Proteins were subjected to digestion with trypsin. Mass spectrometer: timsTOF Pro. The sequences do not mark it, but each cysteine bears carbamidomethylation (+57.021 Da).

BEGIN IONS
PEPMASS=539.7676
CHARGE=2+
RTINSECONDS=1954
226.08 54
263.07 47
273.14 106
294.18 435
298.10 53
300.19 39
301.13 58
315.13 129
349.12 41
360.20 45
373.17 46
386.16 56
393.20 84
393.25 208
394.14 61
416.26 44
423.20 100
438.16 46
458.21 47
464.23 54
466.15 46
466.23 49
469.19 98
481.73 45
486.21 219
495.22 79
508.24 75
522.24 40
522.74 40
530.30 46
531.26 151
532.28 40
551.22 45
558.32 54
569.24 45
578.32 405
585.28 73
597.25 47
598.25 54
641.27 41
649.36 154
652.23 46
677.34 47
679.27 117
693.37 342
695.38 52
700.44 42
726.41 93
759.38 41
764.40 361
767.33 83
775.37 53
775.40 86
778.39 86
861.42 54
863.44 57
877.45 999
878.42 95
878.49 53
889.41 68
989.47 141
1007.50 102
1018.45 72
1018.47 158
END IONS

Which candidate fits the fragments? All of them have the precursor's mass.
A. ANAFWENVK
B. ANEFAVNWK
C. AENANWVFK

AENANWVFK, listed as C. Counting the matched b and y ions gives 1 for A, 3 for B and 7 for C.

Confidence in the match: 99%
Ion assignments: 294.18: y2 | 393.25: y3 | 693.37: y5 | 764.40: y6 | 1007.50: y8 | 315.13: b3 | 386.16: b4 | 861.42: y7-NH3 | 989.47: y8-H2O | 298.10: b3-NH3 | 531.26: p-NH3^2 | 486.21: int NANW